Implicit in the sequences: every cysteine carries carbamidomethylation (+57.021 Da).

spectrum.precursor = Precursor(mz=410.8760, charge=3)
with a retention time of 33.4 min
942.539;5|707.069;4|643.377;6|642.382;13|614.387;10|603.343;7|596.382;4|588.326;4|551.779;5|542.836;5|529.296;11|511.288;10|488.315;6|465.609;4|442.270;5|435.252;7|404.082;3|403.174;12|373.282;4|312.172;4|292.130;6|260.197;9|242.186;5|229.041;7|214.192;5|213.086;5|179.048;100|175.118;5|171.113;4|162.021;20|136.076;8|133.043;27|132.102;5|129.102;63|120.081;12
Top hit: KNCPDQDLKI
Assignment confidence: fairly confident
Mods: only the fixed ones
Error: -1.0 ppm
Intensity explained: 16%
Cleavages seen: 5 of 9
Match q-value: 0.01
Source protein: Calcium-dependent secretion activator 1 (CADPS, Q9ULU8)
Organism: Homo sapiens
Order not shown by the fragments: K1-C3, P4-Q6
Marked peaks: y1 at 132.102, y2 at 260.197, y3 at 373.282, y4 at 488.315, b3 at 403.174, y2-H2O at 242.186, immonium C(cam) at 133.043

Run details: Source species: Homo sapiens. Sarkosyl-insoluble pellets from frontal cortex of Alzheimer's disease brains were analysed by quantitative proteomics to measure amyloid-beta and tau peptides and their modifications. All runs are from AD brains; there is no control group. Sample conditions: material: frontal cortex; clinical group: Alzheimer's disease. enzyme=Lys-N. Note that the data were acquired on Orbitrap Eclipse with HCD fragmentation.